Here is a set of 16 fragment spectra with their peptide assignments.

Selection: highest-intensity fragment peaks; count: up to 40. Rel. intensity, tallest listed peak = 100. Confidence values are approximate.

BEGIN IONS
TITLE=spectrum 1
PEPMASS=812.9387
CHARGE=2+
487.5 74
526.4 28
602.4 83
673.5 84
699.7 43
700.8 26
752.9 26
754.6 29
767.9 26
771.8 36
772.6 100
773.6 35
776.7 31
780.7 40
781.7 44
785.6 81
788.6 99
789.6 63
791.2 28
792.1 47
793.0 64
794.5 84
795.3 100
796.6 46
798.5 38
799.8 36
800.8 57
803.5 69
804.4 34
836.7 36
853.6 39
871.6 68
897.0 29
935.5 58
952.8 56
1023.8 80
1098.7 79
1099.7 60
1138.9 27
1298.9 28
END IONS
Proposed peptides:
1. IQNVADIVVADPSQR [0.90]
Ion assignments:
487.5: y4
602.4: y5
673.5: y6
772.6: y7
871.6: y8
1099.7: y10
526.4: b5
754.6: b7
853.6: b8
952.8: b9
1023.8: b10
1138.9: b11
773.6: y7 isotope

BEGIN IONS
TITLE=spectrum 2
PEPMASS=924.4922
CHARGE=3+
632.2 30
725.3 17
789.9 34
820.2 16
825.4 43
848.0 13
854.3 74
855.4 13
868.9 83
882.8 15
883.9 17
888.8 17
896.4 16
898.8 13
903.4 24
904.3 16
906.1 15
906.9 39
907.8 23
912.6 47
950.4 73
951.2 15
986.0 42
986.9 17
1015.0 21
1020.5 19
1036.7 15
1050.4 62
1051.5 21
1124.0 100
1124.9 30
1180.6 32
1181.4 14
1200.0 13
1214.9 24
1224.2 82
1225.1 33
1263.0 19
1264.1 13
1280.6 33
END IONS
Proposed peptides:
1. VLLSLM(+15.99)EAYSAEADPAVLGHLITVSR [0.90]
Ion assignments:
882.8: y8
1263.0: y12
632.2: y12^2
725.3: y14^2
789.9: y15^2
825.4: y16^2
868.9: y17^2
950.4: y18^2
1050.4: y20^2
1124.0: y21^2
1280.6: y24^2
854.3: y24^3
1036.7: b9
1214.9: y23-18^2
1264.1: y12 isotope

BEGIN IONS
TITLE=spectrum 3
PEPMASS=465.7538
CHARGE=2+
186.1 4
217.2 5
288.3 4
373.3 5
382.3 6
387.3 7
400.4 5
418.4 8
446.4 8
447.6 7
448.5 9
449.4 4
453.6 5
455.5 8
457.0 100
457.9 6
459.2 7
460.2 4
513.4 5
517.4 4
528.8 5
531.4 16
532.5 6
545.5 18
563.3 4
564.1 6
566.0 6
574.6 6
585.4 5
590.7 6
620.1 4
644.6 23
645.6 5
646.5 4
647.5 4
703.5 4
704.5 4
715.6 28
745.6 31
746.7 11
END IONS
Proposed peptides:
1. NATLLENR [0.98]
Ion assignments:
418.4: y3
531.4: y4
644.6: y5
745.6: y6
186.1: b2
382.3: b4-18
457.0: precursor-18^2
532.5: y4 isotope
645.6: y5 isotope
746.7: y6 isotope

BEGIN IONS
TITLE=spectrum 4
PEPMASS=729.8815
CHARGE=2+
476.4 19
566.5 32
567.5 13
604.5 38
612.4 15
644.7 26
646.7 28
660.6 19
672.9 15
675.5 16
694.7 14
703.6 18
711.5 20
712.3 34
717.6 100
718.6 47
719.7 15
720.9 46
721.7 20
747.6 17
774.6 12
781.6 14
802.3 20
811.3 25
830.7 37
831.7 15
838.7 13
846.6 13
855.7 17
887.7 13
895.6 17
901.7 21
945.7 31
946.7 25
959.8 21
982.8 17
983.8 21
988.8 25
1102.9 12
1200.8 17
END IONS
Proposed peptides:
1. AGIDNSALLQATER [0.99]
Ion assignments:
476.4: y4
604.5: y5
717.6: y6
830.7: y7
901.7: y8
988.8: y9
1102.9: y10
694.7: y13^2
855.7: b9
983.8: b10
612.4: b7-17
838.7: b9-17
720.9: precursor-18^2
718.6: y6 isotope
831.7: y7 isotope

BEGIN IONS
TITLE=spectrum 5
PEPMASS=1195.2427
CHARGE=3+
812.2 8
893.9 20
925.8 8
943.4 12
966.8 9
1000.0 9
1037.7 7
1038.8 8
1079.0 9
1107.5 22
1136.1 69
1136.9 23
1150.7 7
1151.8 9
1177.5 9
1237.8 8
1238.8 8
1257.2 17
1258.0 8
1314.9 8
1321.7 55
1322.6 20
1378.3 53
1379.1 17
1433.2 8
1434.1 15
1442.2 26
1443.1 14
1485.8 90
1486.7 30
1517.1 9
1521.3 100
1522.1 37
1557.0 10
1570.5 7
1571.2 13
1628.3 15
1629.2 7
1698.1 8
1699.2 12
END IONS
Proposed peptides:
1. EAEDVASQIEELGGSALVYGGDVSKEEDVEALFK [0.90]
Ion assignments:
1000.0: y18^2
1079.0: y20^2
1107.5: y21^2
1570.5: y30^2
1628.3: y31^2
943.4: b9
1038.8: b21^2

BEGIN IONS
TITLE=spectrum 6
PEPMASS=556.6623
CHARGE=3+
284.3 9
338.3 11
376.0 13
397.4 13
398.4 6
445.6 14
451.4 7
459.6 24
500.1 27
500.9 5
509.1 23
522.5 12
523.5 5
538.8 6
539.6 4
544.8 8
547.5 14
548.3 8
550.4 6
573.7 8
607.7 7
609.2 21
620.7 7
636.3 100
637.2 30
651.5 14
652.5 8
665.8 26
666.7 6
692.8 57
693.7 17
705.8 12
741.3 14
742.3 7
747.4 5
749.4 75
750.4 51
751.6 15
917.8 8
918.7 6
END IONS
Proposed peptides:
1. GILLGAVHGVVEALYR with an M+1 precursor [0.90]
Ion assignments:
338.3: y2
451.4: y3
651.5: y5
607.7: y11^2
636.3: y12^2
692.8: y13^2
749.4: y14^2
284.3: b3
397.4: b4
917.8: b10
459.6: b10^2
509.1: b11^2
573.7: b12^2
609.2: b13^2
665.8: b14^2
747.4: b15^2
376.0: y6^2 or y10-18^3
500.1: b11-18^2 or y14^3
522.5: y4 or y9^2
550.4: precursor-18^3

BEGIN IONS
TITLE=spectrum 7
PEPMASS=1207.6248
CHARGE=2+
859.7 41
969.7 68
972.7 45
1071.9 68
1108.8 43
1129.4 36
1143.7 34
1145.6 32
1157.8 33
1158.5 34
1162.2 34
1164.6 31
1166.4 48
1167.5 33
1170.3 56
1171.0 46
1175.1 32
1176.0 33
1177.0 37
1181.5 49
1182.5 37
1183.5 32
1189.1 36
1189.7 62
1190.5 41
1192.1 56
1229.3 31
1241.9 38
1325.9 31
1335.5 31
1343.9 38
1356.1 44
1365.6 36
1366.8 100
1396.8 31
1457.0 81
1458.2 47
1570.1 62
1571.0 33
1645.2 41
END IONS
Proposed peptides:
1. ADETLDTVITNAVVIDYTGIYK [0.90]
Ion assignments:
859.7: y7
972.7: y8
1071.9: y9
1171.0: y10
1241.9: y11
1356.1: y12
1457.0: y13
1570.1: y14
1343.9: b13
1571.0: y14 isotope

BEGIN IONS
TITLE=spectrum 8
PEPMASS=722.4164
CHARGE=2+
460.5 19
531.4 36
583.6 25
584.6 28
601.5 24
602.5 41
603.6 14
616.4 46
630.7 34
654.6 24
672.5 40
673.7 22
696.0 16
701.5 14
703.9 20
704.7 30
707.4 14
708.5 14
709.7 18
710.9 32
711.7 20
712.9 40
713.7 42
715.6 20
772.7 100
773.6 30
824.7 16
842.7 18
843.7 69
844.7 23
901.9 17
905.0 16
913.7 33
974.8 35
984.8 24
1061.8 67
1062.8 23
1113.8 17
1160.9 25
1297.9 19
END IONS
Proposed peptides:
1. LAVVSMAGLAAEALK [0.99]
Ion assignments:
460.5: y4
602.5: y6
715.6: y7
772.7: y8
843.7: y9
974.8: y10
1061.8: y11
1160.9: y12
630.7: y13^2
601.5: b6
672.5: b7
842.7: b9
913.7: b10
984.8: b11
1113.8: b12
1297.9: b14
583.6: b6-18
654.6: b7-18
824.7: b9-18
701.5: a8
531.4: y5 or y11^2
713.7: precursor-18^2
603.6: y6 isotope
673.7: b7 isotope
773.6: y8 isotope
844.7: y9 isotope
1062.8: y11 isotope

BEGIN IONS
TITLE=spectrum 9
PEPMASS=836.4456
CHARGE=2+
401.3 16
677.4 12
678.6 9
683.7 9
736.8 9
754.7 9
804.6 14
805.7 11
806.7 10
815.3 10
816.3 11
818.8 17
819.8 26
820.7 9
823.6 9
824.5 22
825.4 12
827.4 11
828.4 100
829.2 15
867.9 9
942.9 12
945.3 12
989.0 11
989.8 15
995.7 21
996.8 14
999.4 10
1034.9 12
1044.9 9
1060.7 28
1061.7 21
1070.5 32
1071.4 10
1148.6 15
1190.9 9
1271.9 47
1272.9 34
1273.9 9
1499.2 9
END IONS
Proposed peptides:
1. REDFEQLAAPLLNR [0.90]
Ion assignments:
683.7: y6
754.7: y7
867.9: y8
995.7: y9
1271.9: y11
401.3: b3
677.4: b5
989.8: b8
1060.7: b9
996.8: y9 isotope
1061.7: b9 isotope
1272.9: y11 isotope

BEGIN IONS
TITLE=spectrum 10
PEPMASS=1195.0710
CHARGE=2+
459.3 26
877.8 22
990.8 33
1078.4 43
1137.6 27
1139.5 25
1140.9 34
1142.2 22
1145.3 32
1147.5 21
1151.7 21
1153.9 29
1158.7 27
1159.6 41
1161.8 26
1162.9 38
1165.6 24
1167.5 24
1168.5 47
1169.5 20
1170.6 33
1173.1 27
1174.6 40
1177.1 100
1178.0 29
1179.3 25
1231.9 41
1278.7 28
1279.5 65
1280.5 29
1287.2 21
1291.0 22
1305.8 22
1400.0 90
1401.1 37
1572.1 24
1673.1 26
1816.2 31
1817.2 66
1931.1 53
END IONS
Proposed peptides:
1. ADGFVVQTGDPAGPAEGFVDPGTGK [0.90]
Ion assignments:
459.3: y5
877.8: y9
1174.6: y12
1231.9: y13
1400.0: y15
1572.1: y17
1673.1: y18
1159.6: y24^2
990.8: b10
1158.7: b12
1816.2: b19
1931.1: b20
1401.1: y15 isotope

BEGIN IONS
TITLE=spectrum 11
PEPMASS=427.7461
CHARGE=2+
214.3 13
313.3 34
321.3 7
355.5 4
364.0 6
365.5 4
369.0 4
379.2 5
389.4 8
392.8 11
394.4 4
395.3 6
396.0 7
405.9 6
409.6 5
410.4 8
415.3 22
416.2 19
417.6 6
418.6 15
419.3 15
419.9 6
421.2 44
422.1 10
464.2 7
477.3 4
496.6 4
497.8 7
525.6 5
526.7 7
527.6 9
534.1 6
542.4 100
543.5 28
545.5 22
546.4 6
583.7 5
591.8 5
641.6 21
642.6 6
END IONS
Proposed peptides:
1. VNVPAAQR [0.85]
2. something unlisted [0.15]
Ion assignments:
542.4: y5
641.6: y6
321.3: y6^2
214.3: b2
313.3: b3
410.4: b4
543.5: y5 isotope
642.6: y6 isotope

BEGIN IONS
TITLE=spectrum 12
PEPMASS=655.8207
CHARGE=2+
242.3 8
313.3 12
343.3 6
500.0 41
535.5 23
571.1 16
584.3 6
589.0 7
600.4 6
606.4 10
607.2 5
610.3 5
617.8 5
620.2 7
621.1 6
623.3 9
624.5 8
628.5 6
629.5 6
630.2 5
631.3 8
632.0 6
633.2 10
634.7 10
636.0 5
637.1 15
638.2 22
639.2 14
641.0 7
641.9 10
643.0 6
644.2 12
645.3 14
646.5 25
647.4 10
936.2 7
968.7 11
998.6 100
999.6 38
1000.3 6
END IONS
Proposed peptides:
1. VAAAPDADEQPAR [0.99]
Ion assignments:
343.3: y3
600.4: y5
998.6: y9
500.0: y9^2
535.5: y10^2
571.1: y11^2
606.4: y12^2
242.3: b3
313.3: b4
968.7: b10
999.6: y9 isotope

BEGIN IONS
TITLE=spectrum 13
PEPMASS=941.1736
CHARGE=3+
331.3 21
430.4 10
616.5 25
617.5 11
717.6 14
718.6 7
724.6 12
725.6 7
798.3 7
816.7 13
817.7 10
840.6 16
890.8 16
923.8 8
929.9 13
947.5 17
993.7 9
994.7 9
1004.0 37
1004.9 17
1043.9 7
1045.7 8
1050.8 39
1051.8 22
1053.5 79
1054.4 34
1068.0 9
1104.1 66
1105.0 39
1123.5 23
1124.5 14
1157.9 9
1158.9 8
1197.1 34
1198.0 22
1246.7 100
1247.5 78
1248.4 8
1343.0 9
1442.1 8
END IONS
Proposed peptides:
1. LPAAVSDGEPIPEGLFWLLVTGEVPSK [0.90]
Ion assignments:
331.3: y3
430.4: y4
616.5: y6
717.6: y7
816.7: y8
929.9: y9
840.6: b9
1050.8: b11
890.8: b17^2
1004.0: b19^2
1053.5: b20^2
1104.1: b21^2
1197.1: b23^2
994.7: b19-18^2
1123.5: b22-18^2
617.5: y6 isotope
718.6: y7 isotope
1051.8: b11 isotope

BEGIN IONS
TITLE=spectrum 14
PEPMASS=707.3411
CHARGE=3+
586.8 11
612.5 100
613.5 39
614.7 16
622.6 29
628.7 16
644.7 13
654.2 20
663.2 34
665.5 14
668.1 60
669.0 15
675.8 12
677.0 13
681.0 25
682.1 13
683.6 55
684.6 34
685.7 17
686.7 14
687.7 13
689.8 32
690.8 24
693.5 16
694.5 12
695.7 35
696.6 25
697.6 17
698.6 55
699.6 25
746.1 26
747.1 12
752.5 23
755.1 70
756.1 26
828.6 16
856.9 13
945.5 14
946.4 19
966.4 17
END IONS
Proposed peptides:
1. (+42.01)-M(+15.99)M(+15.99)ASSVATQQQSLAPTPAAR [0.90]
Ion assignments:
612.5: y6
683.6: y7
966.4: y19^2
752.5: b7
663.2: b12^2
755.1: b14^2
613.5: y6 isotope

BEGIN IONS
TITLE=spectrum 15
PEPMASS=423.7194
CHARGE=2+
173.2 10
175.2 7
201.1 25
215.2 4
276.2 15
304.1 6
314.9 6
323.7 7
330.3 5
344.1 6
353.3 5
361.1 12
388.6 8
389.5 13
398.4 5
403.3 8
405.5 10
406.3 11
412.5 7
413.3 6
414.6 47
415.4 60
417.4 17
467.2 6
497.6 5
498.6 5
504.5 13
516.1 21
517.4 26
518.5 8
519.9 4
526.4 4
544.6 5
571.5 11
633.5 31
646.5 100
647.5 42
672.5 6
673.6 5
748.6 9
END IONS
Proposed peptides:
1. AEEQLTR [0.99]
Ion assignments:
175.2: y1
276.2: y2
389.5: y3
517.4: y4
646.5: y5
201.1: b2
330.3: b3
571.5: b5
672.5: b6
173.2: a2
414.6: precursor-18^2
518.5: y4 isotope
647.5: y5 isotope

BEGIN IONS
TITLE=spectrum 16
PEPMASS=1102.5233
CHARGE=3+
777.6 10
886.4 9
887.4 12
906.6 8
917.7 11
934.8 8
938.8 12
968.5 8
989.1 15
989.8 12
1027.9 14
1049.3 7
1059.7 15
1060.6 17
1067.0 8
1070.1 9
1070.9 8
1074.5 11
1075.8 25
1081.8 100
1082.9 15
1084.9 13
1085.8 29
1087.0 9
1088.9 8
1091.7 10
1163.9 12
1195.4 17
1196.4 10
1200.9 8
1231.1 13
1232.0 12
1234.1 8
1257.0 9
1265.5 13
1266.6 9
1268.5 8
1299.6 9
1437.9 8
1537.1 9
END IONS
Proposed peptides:
1. LIDYGFHAPTM(+15.99)SWPVHGTLM(+15.99)IEPTESESK [0.90]
Ion assignments:
777.6: y7
906.6: y8
1437.9: y13
886.4: y16^2
1195.4: y21^2
1231.1: y22^2
1299.6: y23^2
989.1: y26^3
1200.9: b21^2
1265.5: b22^2
1537.1: b27^2
934.8: b16^2 or y25^3

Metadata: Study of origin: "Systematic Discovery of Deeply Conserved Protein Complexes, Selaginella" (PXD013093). organism=Selaginella moellendorffii. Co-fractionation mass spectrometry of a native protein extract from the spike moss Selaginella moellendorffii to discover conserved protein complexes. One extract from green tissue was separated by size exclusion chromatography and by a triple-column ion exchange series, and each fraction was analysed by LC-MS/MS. Protease used: trypsin. Recorded on Orbitrap Fusion Lumos. Low-resolution MS/MS; allow 0.5 m/z on fragment masses.